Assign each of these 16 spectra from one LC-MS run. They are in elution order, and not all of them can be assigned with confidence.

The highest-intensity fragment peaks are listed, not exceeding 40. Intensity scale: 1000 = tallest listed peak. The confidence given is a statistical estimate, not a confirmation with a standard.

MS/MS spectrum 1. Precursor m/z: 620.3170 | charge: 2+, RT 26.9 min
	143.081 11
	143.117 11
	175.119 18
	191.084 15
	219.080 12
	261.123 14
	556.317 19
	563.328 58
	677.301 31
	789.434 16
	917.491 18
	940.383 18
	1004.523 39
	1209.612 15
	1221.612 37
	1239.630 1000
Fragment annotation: 175.12 y1, 563.33 y5, 219.08 b2, 677.30 b7, 789.43 y7-NH3, 917.49 y9-NH3, 1004.52 y10-NH3, 191.08 a2, 1239.63 p
Assignment: SMSGASRPPPPR, fairly confident, 90%
Error: +0.4 ppm
Share of listed intensity explained: 91%
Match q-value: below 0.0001
Source protein: CHCH domain-containing protein (g.13105, A0A1B6GJE6)

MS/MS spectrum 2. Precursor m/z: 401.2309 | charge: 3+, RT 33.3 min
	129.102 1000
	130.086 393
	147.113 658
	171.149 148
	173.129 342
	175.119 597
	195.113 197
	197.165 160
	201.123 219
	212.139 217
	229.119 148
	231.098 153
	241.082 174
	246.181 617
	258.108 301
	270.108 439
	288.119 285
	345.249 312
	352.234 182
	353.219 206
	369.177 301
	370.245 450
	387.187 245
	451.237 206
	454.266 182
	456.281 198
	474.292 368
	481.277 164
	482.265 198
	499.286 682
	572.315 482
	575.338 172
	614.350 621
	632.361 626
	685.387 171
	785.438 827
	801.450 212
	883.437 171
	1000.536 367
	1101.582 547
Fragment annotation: 147.11 y1, 246.18 y2, 345.25 y3, 173.13 y3++, 474.29 y4, 575.34 y5, 632.36 y6, 370.25 b3, 499.29 b4, 129.10 y1-H2O, 130.09 y1-NH3, 456.28 y4-H2O, 614.35 y6-H2O, 685.39 y7-H2O, 352.23 b3-H2O, 353.22 b3-NH3, 481.28 b4-H2O, 482.27 b4-NH3, 201.12 internal-EV-CO, 229.12 internal-EV, 231.10 internal-TE, 258.11 internal-QE, 270.11 internal-GTE-H2O, 288.12 internal-GTE, 387.19 internal-GTEV
Assignment: KIQEAGTEVVK, confident, 99%
Error: -0.4 ppm
Share of listed intensity explained: 66%
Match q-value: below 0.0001

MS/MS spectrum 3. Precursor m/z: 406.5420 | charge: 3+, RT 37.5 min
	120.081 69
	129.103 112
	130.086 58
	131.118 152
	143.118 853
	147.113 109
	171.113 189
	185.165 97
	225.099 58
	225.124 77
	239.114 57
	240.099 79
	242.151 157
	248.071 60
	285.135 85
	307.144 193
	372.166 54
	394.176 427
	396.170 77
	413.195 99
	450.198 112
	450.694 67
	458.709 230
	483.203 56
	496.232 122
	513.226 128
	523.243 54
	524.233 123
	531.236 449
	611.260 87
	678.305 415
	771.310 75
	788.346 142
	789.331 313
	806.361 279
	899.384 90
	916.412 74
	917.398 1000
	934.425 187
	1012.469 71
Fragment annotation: 147.11 y1, 307.14 y2, 394.18 y3, 531.24 y4, 678.31 y5, 806.36 y6, 934.43 y7, 171.11 b2, 129.10 y1-H2O, 130.09 y1-NH3, 513.23 y4-H2O, 788.35 y6-H2O, 789.33 y6-NH3, 916.41 y7-H2O, 917.40 y7-NH3, 458.71 y7-H2O++, 143.12 a2, 225.10 internal-HS, 242.15 internal-IQ, 248.07 internal-SC(cam), 285.14 internal-FH, 372.17 internal-FHS, 413.20 internal-QFH, 120.08 F immonium
Assignment: AVIQQFHSC(cam)K, confident, 99%
Error: +1.6 ppm
Share of listed intensity explained: 80%
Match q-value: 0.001
Source protein: DJ-1/PfpI domain-containing protein (g.25156, A0A1B6FG62)

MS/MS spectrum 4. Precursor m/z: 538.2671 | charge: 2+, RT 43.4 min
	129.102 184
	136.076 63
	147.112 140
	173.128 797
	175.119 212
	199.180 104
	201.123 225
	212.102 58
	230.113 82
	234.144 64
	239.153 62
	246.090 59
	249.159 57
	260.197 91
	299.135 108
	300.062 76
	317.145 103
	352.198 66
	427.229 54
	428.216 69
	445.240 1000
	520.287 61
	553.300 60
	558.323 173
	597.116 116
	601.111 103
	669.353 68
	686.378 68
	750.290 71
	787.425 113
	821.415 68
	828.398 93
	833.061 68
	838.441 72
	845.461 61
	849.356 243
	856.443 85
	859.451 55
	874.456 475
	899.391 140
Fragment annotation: 175.12 y1, 750.29 y6, 849.36 y7, 199.18 a2
Assignment: IIVDESDER, fairly confident, 90%
Error: +0.3 ppm
Share of listed intensity explained: 11%
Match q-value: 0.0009
Source protein: Rho GDP-dissociation inhibitor 3 (g.39316, A0A1B6GY15)

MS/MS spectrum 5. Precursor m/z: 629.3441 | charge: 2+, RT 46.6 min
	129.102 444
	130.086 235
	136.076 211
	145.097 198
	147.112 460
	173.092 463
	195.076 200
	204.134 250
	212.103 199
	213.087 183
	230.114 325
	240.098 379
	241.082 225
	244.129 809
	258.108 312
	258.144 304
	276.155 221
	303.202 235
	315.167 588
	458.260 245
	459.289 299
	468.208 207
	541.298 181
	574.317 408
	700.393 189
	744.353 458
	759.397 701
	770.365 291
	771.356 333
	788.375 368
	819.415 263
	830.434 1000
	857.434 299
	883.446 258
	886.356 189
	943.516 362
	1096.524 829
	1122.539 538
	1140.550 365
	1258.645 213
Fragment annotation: 147.11 y1, 258.14 b2, 129.10 y1-H2O, 130.09 y1-NH3, 136.08 Y immonium
Assignment: KEHLTPEYLK, tentative, 60%

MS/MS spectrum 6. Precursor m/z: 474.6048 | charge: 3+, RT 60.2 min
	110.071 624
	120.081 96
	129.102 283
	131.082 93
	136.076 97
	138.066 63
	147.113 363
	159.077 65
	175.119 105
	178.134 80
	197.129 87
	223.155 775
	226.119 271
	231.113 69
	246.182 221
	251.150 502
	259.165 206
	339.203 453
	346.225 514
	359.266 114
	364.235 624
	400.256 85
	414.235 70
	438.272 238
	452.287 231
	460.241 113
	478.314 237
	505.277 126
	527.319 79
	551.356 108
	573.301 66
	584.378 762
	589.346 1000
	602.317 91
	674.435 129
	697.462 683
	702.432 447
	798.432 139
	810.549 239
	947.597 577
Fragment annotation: 147.11 y1, 400.26 y4, 602.32 y6, 798.43 y8, 414.24 b4, 527.32 b5, 129.10 y1-H2O
Assignment: GKDILPPVDSPVGK, fairly confident, 90%
Error: -0.0 ppm
Share of listed intensity explained: 10%
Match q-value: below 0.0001
Source protein: Nitrilase and fragile histidine triad fusion protein NitFhit (g.22834, A0A1B6F7C5)
Likely co-fragmented peptide: HIIPQLVK, 2+, precursor 474.31. Ions: 246.18 y2, 251.15 b2, 359.27 y3, 364.24 b3, 584.38 y5, 589.35 b5, 697.46 y6, 702.43 b6, 810.55 y7

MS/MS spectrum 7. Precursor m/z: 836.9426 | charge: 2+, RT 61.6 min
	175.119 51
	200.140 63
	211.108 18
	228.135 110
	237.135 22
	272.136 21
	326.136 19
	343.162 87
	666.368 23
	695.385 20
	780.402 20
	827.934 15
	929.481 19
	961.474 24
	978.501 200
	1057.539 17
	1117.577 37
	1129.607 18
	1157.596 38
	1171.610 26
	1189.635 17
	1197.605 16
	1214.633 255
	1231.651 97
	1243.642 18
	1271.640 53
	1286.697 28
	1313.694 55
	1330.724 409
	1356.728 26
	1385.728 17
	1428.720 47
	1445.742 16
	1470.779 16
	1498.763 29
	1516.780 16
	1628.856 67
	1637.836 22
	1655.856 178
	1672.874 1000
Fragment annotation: 175.12 y1, 780.40 y6, 978.50 y8, 1231.65 y10, 1330.72 y11, 1445.74 y12, 228.14 b2, 343.16 b3, 695.39 b6, 1157.60 b10, 1271.64 b11, 1498.76 b13, 272.14 y2-NH3, 961.47 y8-NH3, 1117.58 y9-NH3, 1214.63 y10-NH3, 1313.69 y11-NH3, 1428.72 y12-NH3, 211.11 b2-NH3, 326.14 b3-NH3, 200.14 a2, 1129.61 a10, 1243.64 a11, 1470.78 a13, 827.93 p-H2O++, 1672.87 p
Assignment: NLDVPRPTYTNLNR, confident, 99%
Error: +0.8 ppm
Share of listed intensity explained: 85%
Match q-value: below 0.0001

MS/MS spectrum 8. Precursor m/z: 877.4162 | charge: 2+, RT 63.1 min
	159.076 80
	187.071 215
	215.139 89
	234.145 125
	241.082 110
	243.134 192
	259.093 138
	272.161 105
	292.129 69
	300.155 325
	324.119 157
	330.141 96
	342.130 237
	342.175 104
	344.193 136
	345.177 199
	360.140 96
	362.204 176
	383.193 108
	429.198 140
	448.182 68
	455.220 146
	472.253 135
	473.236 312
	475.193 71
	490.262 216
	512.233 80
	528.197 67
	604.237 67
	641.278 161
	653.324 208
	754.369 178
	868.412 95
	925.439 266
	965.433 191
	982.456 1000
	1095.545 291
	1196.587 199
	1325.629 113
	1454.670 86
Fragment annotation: 234.15 y2, 362.20 y3, 490.26 y4, 653.32 y5, 754.37 y6, 868.41 y7, 925.44 y8, 982.46 y9, 1095.55 y10, 1196.59 y11, 1325.63 y12, 1454.67 y13, 187.07 b2, 300.16 b3, 429.20 b4, 344.19 y3-H2O, 345.18 y3-NH3, 472.25 y4-H2O, 473.24 y4-NH3, 965.43 y9-NH3, 641.28 b6-H2O, 159.08 a2, 272.16 a3, 215.14 internal-TI, 241.08 internal-EE-H2O, 243.13 internal-IE, 259.09 internal-EE, 292.13 internal-YQ, 330.14 internal-GGNT, 342.13 internal-EET-H2O, 342.18 internal-IGGN, 360.14 internal-EET
Assignment: DAIEETIGGNTYQQSK, confident, 99%
Error: +0.7 ppm
Share of listed intensity explained: 89%
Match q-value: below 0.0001
Source protein: Dynein light chain Tctex-type 1 (g.13350, A0A1B6G0D2)

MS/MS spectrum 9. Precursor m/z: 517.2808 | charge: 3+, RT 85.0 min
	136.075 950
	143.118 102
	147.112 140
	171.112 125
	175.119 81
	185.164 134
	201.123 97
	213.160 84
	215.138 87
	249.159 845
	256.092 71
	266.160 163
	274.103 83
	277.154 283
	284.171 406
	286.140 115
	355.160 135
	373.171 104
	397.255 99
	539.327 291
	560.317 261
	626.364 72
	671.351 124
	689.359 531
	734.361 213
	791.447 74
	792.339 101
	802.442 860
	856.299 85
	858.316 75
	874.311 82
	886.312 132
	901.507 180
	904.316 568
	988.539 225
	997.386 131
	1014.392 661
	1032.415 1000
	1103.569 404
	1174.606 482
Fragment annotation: 147.11 y1, 284.17 y2, 397.26 y3, 560.32 y4, 689.36 y5, 802.44 y6, 901.51 y7, 988.54 y8, 1103.57 y9, 1174.61 y10, 277.15 b2, 266.16 y2-H2O, 671.35 y5-H2O, 249.16 a2, 143.12 internal-VA-CO, 171.11 internal-VA, 185.16 internal-LV-CO, 213.16 internal-LV, 256.09 internal-ADS-H2O, 274.10 internal-ADS, 286.14 internal-VAD, 373.17 internal-VADS, 136.08 Y immonium
Assignment: YLVADSVIEYIHK, confident, 99%
Error: +1.1 ppm
Share of listed intensity explained: 64%
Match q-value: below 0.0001
Source protein: Nicotinamide-nucleotide adenylyltransferase (g.15483, A0A1B6G1R5)

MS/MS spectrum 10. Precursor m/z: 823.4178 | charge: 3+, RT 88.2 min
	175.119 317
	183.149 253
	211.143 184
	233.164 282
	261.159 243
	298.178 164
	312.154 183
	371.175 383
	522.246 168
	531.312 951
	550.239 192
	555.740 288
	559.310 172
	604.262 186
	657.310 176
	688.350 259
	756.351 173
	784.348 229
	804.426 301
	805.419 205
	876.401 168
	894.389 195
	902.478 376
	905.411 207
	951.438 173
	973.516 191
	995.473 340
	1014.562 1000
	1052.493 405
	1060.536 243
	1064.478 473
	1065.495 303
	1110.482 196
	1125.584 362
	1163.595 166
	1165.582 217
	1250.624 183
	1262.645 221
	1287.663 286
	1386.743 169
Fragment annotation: 531.31 y5, 804.43 y7, 1014.56 y9, 559.31 b5, 688.35 b6, 1064.48 b9, 1125.58 y10-NH3, 1386.74 y12-H2O, 371.18 internal-PIC(cam)
Assignment: TSEKIEFNDYVQPIC(cam)LPVSTK, fairly confident, 90%
Error: +0.4 ppm
Share of listed intensity explained: 36%
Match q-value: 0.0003

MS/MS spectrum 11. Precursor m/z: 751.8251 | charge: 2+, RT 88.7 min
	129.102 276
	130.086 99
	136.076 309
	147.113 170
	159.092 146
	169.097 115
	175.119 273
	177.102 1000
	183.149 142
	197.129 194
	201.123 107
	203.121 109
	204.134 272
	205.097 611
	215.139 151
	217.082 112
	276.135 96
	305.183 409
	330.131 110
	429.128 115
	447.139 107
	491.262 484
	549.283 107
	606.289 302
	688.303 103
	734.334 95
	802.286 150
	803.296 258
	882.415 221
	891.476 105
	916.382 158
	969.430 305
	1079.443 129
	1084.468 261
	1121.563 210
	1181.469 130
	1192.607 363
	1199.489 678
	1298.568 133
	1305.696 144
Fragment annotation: 147.11 y1, 204.13 y2, 305.18 y3, 491.26 y4, 606.29 y5, 969.43 y8, 1084.47 y9, 1199.49 y10, 1298.57 y11, 205.10 b2, 129.10 y1-H2O, 130.09 y1-NH3, 1181.47 y10-H2O, 177.10 a2, 217.08 internal-SE, 330.13 internal-VDD, 447.14 internal-DDSE, 159.09 W immonium
Assignment: GFVDDSEFDWTGK, confident, 99%
Error: -0.3 ppm
Share of listed intensity explained: 61%
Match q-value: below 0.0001

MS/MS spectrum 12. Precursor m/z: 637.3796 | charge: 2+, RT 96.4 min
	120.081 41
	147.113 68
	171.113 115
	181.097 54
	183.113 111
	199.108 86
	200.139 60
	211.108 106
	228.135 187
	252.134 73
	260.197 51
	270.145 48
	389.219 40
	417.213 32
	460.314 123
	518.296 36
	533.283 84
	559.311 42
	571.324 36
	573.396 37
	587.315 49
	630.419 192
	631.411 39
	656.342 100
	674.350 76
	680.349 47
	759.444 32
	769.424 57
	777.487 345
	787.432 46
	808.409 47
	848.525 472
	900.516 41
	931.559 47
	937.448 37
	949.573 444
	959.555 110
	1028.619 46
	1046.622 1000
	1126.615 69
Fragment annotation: 147.11 y1, 260.20 y2, 460.31 y4, 573.40 y5, 630.42 y6, 777.49 y7, 848.53 y8, 949.57 y9, 1046.62 y10, 228.14 b2, 931.56 y9-H2O, 1028.62 y10-H2O, 211.11 b2-NH3, 200.14 a2, 171.11 internal-GL, 181.10 internal-PT-H2O, 199.11 internal-PT, 252.13 internal-PTA-H2O, 270.15 internal-PTA, 389.22 internal-AFGL, 417.21 internal-PTAF, 587.32 internal-PTAFGL, 120.08 F immonium
Assignment: INPTAFGLSLIK, confident, 99%
Error: +0.4 ppm
Share of listed intensity explained: 79%
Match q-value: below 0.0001
Likely co-fragmented peptide: KFELSSPWEQFPNFR, 3+, precursor 637.98. Ions: 518.30 b4, 533.28 y4, 680.35 y5, 808.41 y6, 937.45 y7

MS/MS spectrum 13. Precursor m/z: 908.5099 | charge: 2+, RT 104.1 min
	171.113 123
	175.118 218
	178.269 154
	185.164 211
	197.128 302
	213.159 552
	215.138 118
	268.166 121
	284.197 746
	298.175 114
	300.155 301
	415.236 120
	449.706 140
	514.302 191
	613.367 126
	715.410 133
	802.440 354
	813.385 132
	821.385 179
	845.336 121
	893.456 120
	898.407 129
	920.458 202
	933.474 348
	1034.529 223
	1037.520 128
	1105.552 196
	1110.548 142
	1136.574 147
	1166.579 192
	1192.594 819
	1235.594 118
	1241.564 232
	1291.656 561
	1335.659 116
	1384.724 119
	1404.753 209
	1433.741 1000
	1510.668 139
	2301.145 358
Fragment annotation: 821.39 y7, 920.46 y8, 1166.58 y10, 1433.74 y13, 802.44 y15++, 213.16 b2, 284.20 b3, 185.16 a2, 268.17 internal-AVP, 415.24 internal-PGIF, 514.30 internal-PGIFV, 613.37 internal-PGIFVV
Assignment: IVAVPGIFVVETVDTEK, fairly confident, 90%
Error: +1.3 ppm
Share of listed intensity explained: 40%
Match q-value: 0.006

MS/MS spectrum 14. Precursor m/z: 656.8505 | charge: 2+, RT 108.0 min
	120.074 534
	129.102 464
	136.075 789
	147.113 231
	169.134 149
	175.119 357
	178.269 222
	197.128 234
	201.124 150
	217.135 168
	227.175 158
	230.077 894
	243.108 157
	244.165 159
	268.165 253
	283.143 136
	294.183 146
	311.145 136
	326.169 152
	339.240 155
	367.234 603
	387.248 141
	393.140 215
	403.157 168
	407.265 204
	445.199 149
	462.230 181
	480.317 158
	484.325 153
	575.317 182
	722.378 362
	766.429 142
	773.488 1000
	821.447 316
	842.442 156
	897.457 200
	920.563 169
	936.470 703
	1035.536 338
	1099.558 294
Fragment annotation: 147.11 y1, 294.18 y2, 407.27 y3, 773.49 y7, 387.25 y7++, 920.56 y8, 230.08 b2, 393.14 b3, 129.10 y1-H2O, 268.17 internal-PVA, 367.23 internal-PVAV, 480.32 internal-PVAVI, 136.08 Y immonium
Assignment: DNYFPVAVIFK, confident, 99%
Error: +0.1 ppm
Share of listed intensity explained: 46%
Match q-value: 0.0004

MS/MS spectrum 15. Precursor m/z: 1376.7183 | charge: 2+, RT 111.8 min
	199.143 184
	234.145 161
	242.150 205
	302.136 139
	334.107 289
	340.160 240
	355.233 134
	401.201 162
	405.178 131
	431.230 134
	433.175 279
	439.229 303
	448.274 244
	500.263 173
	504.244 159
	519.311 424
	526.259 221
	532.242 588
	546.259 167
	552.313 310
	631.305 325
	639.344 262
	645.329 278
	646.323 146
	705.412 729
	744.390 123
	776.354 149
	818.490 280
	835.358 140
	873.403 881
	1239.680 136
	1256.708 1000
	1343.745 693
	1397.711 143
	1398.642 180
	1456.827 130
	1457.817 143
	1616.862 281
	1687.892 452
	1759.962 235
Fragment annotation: 234.15 y2, 448.27 y4, 519.31 y5, 705.41 y7, 818.49 y8, 1256.71 y12, 1343.75 y13, 1456.83 y14, 1616.86 y15, 1687.89 y16, 199.14 b2, 532.24 b5, 631.31 b6, 744.39 b7, 1239.68 y12-NH3, 504.24 a5, 302.14 internal-SDV, 334.11 internal-MSD, 340.16 internal-PNQ, 433.18 internal-VMSD, 439.23 internal-PNQV, 552.31 internal-PNQVI, 639.34 internal-PNQVIS
Assignment: VVMSDVLSYAAC(cam)LSPNQVISVATLSK, confident, 99%
Error: +1.2 ppm
Share of listed intensity explained: 68%
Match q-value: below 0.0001
Source protein: Cytosol aminopeptidase domain-containing protein (g.27273, A0A1B6GLC1)

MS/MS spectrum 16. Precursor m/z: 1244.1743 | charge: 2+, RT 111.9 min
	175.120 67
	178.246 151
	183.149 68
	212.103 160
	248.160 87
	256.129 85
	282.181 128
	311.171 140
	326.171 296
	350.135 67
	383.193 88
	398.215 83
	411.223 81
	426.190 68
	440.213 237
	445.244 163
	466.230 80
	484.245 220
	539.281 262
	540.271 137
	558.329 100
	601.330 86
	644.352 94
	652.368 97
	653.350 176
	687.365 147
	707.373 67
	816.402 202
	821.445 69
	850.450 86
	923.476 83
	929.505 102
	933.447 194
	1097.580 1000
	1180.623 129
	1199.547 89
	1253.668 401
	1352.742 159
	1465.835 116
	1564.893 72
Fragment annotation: 248.16 y2, 411.22 y3, 540.27 y4, 653.35 y5, 816.40 y6, 929.51 y7, 1097.58 y9, 1253.67 y11, 1352.74 y12, 1465.84 y13, 1564.89 y14, 256.13 b3, 484.25 b5, 466.23 b5-H2O, 212.10 internal-PN, 282.18 internal-PAL, 311.17 internal-PNV, 326.17 internal-PLD, 383.19 internal-GPLD, 440.21 internal-LDPN, 445.24 internal-PALY, 539.28 internal-PNVEV, 558.33 internal-PALYL, 652.37 internal-PNVEVI, 687.37 internal-PALYLE
Assignment: TGPLDPNVEVIVGVPALYLEYTK, confident, 99%
Error: +1.3 ppm
Share of listed intensity explained: 77%
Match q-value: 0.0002
Source protein: Triosephosphate isomerase (g.35302, A0A1B6FCS1)

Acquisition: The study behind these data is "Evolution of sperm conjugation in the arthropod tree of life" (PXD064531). Experimental condition: organism: Cuerna striata; material: spermatostyles (pooled from several males); extract: SDS-PAGE gel slice, in-gel tryptic digest; fraction: gel slice 4. For digestion, trypsin was used. MS/MS acquired on Orbitrap Fusion Lumos.